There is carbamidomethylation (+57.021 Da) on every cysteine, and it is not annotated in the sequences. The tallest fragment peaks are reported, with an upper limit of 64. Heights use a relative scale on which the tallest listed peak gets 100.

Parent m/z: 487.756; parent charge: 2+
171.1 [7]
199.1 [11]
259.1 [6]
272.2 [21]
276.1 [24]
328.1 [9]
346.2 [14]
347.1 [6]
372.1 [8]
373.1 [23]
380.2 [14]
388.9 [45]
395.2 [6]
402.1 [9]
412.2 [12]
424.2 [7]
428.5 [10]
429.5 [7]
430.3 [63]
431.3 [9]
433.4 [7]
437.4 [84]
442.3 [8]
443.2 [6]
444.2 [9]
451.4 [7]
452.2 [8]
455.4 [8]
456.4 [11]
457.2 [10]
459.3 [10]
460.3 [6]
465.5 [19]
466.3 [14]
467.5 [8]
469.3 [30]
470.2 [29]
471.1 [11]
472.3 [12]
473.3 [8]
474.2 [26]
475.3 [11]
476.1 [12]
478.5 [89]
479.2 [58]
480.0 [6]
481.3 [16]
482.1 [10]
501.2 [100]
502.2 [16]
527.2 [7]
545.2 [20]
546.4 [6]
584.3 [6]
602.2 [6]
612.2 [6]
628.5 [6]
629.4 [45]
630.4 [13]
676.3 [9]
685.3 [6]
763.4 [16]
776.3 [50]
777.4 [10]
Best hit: TPFQAGTPR
ID confidence: 0.99
Other contenders: none found
Molecular formula: C43H67N13O13; Explained intensity: 61%; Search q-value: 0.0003; Observed mass: 973.497 Da; Cleavage: one end was not made by the enzyme; Order not fixed by the main ion series: P8-R9
Annotation:
501.2  y5
478.5  precursor-H2O(2+)
437.4  y8(2+)
430.3  y4
776.3  y7
629.4  y6
388.9  y7(2+)
474.2  b4
373.1  y3
272.2  y2
545.2  b5
502.2  y5+i
346.2  b3
630.4  y6+i
412.2  y4-H2O
199.1  b2
475.3  b4+i
777.4  y7+i
431.3  y4+i
328.1  b3-H2O
527.2  b5-H2O
171.1  a2
612.2  y6-NH3
685.3  b7-H2O
602.2  b6
546.4  b5+i
584.3  b6-H2O

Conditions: Experimental condition: run type: standard; material: synthetic tryptic peptide pool. Fragment spectra were generated by CID and measured on Orbitrap Fusion ETD. The fragment scans are low resolution (about ±0.5 m/z). No biological sample was used; the peptides were synthesised.